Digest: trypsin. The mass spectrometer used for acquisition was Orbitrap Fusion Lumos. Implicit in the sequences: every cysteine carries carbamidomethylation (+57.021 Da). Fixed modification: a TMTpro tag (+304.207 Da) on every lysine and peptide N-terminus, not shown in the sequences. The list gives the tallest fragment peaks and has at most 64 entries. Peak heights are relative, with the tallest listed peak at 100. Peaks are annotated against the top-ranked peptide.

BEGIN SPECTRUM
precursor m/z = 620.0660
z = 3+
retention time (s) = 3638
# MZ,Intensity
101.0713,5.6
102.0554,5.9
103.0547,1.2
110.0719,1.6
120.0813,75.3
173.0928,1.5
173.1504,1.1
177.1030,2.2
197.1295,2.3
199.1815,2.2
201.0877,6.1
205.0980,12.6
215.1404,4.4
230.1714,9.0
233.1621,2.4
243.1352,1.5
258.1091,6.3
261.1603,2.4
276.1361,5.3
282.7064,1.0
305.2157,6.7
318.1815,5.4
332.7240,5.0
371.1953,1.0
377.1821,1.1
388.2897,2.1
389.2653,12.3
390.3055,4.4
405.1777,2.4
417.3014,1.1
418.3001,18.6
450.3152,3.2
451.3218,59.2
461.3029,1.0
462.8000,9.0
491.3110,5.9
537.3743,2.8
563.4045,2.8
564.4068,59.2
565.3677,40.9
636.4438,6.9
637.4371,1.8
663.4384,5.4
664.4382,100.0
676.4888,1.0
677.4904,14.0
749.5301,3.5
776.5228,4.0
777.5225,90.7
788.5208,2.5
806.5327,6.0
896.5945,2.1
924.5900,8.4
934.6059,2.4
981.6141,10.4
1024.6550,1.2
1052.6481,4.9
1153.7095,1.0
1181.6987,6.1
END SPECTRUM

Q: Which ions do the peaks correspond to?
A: 451.3218 is y1, 564.4068 is y2, 282.7064 is y2(2+), 677.4904 is y3, 806.5327 is y4, 418.3001 is b1, 565.3677 is b2, 664.4382 is b3, 777.5225 is b4, 924.5900 is b5, 981.6141 is b6, 1052.6481 is b7, 1181.6987 is b8, 788.5208 is y4-H2O, 390.3055 is a1, 537.3743 is a2, 636.4438 is a3, 749.5301 is a4, 896.5945 is a5, 1024.6550 is a7, 173.0928 is int(AE-CO), 177.1030 is int(FG-CO), 201.0877 is int(AE), 205.0980 is int(FG), 215.1404 is int(EI-CO), 243.1352 is int(EI), 258.1091 is int(GAE), 261.1603 is int(LF), 276.1361 is int(FGA), 318.1815 is int(LFG), 371.1953 is int(GAEI), 405.1777 is int(FGAE), 102.0554 is imm(E), 120.0813 is imm(F), 305.2157 is whole tag

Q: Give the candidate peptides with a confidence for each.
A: {"LFVLFGAEILK": "99%"}

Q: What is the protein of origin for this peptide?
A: Transaldolase (Taldo1, Q93092), residues 87 to 97.

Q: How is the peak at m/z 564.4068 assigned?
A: It is y2 at m/z 564.4068: the last 2 residues (LK), charge 1+.